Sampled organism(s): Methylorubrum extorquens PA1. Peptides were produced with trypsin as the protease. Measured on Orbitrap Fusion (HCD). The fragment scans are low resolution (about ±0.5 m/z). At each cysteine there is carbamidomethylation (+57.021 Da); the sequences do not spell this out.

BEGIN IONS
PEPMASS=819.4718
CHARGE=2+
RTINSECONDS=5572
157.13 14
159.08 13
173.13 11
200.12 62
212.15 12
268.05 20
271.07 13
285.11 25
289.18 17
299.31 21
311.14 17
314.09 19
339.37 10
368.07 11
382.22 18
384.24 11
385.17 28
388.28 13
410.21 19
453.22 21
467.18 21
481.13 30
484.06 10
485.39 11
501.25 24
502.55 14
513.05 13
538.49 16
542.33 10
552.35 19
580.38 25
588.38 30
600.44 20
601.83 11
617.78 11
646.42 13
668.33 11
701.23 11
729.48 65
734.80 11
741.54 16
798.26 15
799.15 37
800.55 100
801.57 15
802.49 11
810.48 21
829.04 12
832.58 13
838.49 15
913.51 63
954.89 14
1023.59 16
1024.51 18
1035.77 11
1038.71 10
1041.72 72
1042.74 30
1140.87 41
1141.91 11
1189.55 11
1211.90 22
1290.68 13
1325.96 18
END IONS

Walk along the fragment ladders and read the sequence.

The neutral mass of the precursor (m/z 819.4718, 2+) is 1636.929 Da.

Take water plus a proton (19.018) as the start and read the y series from the C-terminus:
y2 289.18: +270.16 = tentatively N + R, order unknown
y3 388.28: +99.10 = V
y4 501.25: +112.97 = L/I
y5 600.44: +99.19 = V
y6 729.48: +129.04 = E
y7 800.55: +71.07 = A
y8 913.51: +112.96 = L/I
y9 1041.72: +128.21 = K/Q
y10 1140.87: +99.15 = V
y11 1211.90: +71.03 = A
y12 1325.96: +114.06 = N
Last y -> MH+ (whole peptide): 311.98 = a mass that would fit R + R

From the N-terminus, the b series, with one proton (1.007) as its origin:
b? 200.12: +199.11 = tentatively A + K/Q, order unknown
b? 838.49: +638.37 = an unread stretch
b? 1038.71: +200.22 = tentatively A + E, or L/I + S, or T + V, order unknown

b 200.12 plus y 1325.96 differs from the neutral mass plus two protons by 112.86 = L/I

These singly charged ions give only part of the sequence: [gap 199.11]LNAV(K/Q)LAEVLV[gap 270.16]. Leu and Ile weigh the same, so both are written L.

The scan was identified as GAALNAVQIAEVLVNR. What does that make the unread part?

Gap 199.11 -> GAA (199.096)
Gap 270.16 -> NR (270.144)
Its calculated mass is 1636.926 Da, and the precursor gives 1636.929.

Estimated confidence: confident, 99%
Fragment ions:
157.13 y1-H2O
200.12 b3
285.11 a4
289.18 y2
388.28 y3
410.21 b5-NH3
481.13 b6-NH3
501.25 y4
580.38 b7-NH3
600.44 y5
729.48 y6
800.55 y7
801.57 y7 M+1
810.48 parent-H2O++
838.49 b9
913.51 y8
1023.59 y9-H2O
1038.71 b11
1041.72 y9
1042.74 y9 M+1
1140.87 y10
1141.91 y10 M+1
1211.90 y11
1325.96 y12